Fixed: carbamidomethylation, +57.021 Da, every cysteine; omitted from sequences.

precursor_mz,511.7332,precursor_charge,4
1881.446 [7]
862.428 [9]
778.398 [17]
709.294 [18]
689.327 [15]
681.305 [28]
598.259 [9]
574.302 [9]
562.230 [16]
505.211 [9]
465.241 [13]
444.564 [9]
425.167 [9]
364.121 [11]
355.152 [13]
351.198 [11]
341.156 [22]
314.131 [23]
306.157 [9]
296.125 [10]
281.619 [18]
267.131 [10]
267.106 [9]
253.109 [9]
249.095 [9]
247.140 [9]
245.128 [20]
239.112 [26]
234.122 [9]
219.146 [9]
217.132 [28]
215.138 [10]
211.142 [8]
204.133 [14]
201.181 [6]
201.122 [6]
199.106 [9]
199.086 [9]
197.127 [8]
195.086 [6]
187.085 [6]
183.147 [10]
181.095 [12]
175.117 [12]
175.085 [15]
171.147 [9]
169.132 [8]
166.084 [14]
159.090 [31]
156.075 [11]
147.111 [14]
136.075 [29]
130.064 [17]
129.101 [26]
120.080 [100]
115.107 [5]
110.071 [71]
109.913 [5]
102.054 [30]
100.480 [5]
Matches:
* HETHGFPTDEIEWNFGK [near certain, 99%]
Modifications: none | Calculated mass: 2042.9123 Da | Precursor error: -4.2 ppm | Intensity explained: 61% | Measured neutral mass: 2042.904 Da | Residues the ladder does not order: H1-E2, T3-H4, P7-W13
Explained peaks:
147.111,y1+
204.133,y2+
351.198,y3+
465.241,y4+
267.106,b2+
505.211,b4+
253.109,b4++
562.230,b5+
281.619,b5++
709.294,b6+
355.152,b6++
129.101,y1-H2O+
249.095,b2-H2O+
239.112,a2+
681.305,a6+
181.095,internal PT-H2O
195.086,internal HG
199.106,internal PT
217.132,internal FP-CO
245.128,internal FP
314.131,internal PTD
102.054,imm E
110.071,imm H
120.080,imm F
159.090,imm W

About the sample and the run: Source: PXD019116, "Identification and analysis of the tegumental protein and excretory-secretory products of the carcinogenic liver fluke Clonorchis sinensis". Species listed for the study: Rattus norvegicus and Clonorchis sinensis. Proteins in urea lysis buffer were acetone precipitated, reduced, alkylated and trypsin digested, then desalted on Strata X SPE. NanoLC (EASY-nLC 1000, C18) coupled to an LTQ Orbitrap Elite, data-dependent top-20 HCD. Sample details: time: adult stage. Digestion was done with trypsin. MS used: LTQ Orbitrap Elite.